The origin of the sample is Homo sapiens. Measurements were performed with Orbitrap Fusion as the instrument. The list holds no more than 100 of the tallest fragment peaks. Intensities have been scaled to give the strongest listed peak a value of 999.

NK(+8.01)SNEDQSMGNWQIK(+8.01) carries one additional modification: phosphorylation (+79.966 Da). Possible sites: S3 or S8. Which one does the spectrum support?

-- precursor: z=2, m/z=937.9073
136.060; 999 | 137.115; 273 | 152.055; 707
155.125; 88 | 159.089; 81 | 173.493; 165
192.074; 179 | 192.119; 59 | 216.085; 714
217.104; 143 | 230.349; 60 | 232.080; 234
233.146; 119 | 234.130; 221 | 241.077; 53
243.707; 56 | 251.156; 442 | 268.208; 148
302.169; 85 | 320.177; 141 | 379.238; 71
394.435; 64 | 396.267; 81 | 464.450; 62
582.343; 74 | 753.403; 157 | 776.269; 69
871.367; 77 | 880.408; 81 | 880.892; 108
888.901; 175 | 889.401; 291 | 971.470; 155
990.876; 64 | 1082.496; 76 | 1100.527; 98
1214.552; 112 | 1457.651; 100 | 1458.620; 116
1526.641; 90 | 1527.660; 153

NK(+8.01)S(+79.97)NEDQSMGNWQIK(+8.01), with S3 as the site. Fits S3, not S8: y8 at 971.470, y10 at 1214.552 and y12 at 1457.651.

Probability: 99%
Peak identities:
m/z 137.12: y1-H2O
m/z 155.13: y1
m/z 159.09: Imm-W
m/z 233.15: b2-H2O
m/z 234.13: b2-NH3
m/z 251.16: b2
m/z 268.21: y2
m/z 320.18: b3-H3PO4
m/z 379.24: y3-NH3
m/z 396.27: y3
m/z 582.34: y4
m/z 753.40: y6
m/z 776.27: b6
m/z 880.89: y14++
m/z 888.90: precursor-H3PO4++
m/z 889.40: precursor-H3PO4++ iso1
m/z 971.47: y8
m/z 1082.50: y9-NH3
m/z 1214.55: y10
m/z 1457.65: y12
m/z 1526.64: y13-H3PO4
m/z 1527.66: y13-H3PO4 iso1